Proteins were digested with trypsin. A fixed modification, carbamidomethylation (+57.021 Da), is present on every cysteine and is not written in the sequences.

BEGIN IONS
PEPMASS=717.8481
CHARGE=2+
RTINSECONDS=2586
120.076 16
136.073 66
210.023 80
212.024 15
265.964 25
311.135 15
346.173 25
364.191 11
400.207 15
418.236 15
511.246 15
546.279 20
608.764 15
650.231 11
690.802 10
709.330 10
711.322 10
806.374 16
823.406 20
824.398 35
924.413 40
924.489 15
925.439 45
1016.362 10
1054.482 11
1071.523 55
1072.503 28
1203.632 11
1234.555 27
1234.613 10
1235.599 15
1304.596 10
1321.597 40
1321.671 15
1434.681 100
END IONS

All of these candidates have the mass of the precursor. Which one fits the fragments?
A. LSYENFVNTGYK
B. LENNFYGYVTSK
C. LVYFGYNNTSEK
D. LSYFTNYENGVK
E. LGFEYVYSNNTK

D.

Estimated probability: 99%
Ion assignments:
546.279  y5
823.406  y7
1071.523  y9
1234.555  y10
1321.597  y11
364.191  b3
511.246  b4
806.374  y7-NH3
1054.482  y9-NH3
1304.596  y11-NH3
346.173  b3-H2O
709.330  p-NH3++
1434.681  p
136.073  imm(Y)